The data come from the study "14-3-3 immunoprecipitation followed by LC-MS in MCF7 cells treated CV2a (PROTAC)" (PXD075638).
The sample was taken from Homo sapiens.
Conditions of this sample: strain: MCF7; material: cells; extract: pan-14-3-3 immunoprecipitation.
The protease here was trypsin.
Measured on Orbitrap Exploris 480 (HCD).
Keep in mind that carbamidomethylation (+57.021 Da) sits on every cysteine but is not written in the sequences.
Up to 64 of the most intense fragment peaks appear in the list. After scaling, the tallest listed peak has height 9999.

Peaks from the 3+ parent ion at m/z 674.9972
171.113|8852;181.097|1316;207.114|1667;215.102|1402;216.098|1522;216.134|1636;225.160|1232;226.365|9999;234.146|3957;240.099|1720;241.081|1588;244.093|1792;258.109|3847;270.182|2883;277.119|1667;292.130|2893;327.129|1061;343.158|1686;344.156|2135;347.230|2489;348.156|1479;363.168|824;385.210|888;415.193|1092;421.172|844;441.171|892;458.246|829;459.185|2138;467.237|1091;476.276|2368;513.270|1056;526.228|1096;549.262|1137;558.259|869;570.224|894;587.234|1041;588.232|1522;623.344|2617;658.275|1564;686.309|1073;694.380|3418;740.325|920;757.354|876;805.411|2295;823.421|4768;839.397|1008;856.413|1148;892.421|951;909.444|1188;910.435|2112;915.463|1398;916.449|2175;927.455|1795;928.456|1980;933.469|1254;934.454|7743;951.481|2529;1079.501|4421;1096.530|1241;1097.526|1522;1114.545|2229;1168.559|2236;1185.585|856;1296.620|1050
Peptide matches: no reliable match